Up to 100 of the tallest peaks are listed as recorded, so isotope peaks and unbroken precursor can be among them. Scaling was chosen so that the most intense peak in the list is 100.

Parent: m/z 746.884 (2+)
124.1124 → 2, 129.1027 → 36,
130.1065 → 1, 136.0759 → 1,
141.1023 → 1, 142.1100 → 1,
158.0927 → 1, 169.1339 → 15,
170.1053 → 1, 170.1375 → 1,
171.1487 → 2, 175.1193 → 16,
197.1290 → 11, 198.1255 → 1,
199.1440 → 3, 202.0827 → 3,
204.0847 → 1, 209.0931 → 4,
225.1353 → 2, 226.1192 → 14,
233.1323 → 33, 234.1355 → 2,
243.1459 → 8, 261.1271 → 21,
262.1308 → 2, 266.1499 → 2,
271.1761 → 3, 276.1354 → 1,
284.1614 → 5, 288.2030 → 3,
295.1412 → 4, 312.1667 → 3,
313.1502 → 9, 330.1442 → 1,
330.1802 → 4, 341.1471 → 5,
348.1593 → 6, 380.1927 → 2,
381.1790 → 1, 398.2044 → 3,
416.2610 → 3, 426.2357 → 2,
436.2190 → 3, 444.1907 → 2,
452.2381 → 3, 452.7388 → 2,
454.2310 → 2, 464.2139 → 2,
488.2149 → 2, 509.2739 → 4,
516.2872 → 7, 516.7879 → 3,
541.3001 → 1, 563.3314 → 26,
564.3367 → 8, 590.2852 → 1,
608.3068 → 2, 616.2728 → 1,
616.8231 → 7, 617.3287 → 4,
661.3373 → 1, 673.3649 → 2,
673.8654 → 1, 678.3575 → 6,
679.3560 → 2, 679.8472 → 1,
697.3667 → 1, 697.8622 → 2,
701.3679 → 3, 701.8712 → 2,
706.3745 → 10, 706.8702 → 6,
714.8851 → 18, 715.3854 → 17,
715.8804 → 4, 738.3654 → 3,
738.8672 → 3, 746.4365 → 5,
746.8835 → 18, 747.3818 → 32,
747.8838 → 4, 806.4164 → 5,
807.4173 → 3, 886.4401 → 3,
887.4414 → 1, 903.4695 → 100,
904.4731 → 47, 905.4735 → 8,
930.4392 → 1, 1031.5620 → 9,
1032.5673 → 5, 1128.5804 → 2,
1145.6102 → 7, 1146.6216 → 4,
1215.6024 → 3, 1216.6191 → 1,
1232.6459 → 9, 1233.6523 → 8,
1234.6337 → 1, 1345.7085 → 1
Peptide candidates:
* M[Oxidation]LSNKPQDFQIR [very strong, 99%]
Modifications: oxidation on M1
Elemental formula: C64H105N19O20S
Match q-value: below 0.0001
Peak labels:
- y1-NH3, 158.0927
- y1, 175.1193
- b2-CH4SO, 197.1290
- internal-PQ-CO, 198.1255
- internal-SN, 202.0827
- internal-PQ, 226.1192
- a2, 233.1323
- a2 13C, 234.1355
- internal-NK, 243.1459
- b2, 261.1271
- b2 13C, 262.1308
- y2-NH3, 271.1761
- internal-FQ, 276.1354
- b3-CH4SO, 284.1614
- y2, 288.2030
- internal-SNK-H2O, 312.1667
- internal-SNK, 330.1802
- internal-PQD, 341.1471
- b3, 348.1593
- b4-CH4SO, 398.2044
- y3, 416.2610
- b4-H2O, 444.1907
- y7(2+), 452.2381
- y7(2+) 13C, 452.7388
- internal-PQDF, 488.2149
- y8(2+), 516.2872
- y8(2+) 13C, 516.7879
- y4, 563.3314
- y4 13C, 564.3367
- y10-NH3(2+), 608.3068
- internal-PQDFQ, 616.2728
- y10(2+), 616.8231
- y10(2+) 13C, 617.3287
- y5-NH3, 661.3373
- y11(2+), 673.3649
- y11(2+) 13C, 673.8654
- y5, 678.3575
- y5 13C, 679.3560
- precursor-CH4SO(2+), 714.8851
- precursor-CH4SO(2+) 13C, 715.3854
- precursor-CH4SO(2+) 13C2, 715.8804
- precursor-NH3(2+), 738.3654
- precursor-NH3(2+) 13C, 738.8672
- precursor(2+), 746.8835
- precursor(2+) 13C, 747.3818
- precursor(2+) 13C2, 747.8838
- y6, 806.4164
- y6 13C, 807.4173
- y7-NH3, 886.4401
- y7-NH3 13C, 887.4414
- y7, 903.4695
- y7 13C, 904.4731
- y7 13C2, 905.4735
- b8, 930.4392
- y8, 1031.5620
- y8 13C, 1032.5673
- y9-NH3, 1128.5804
- y9, 1145.6102
- y9 13C, 1146.6216
- y10-NH3, 1215.6024
- y10, 1232.6459
- y10 13C, 1233.6523

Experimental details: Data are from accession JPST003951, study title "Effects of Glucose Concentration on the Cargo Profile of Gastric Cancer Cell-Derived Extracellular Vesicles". Source species: Mus musculus. Conditions of this sample: strain: GAN-KP gastric cancer cells; material: extracellular vesicles from conditioned medium. The enzyme used for digestion was trypsin. The instrument in this experiment was Q Exactive.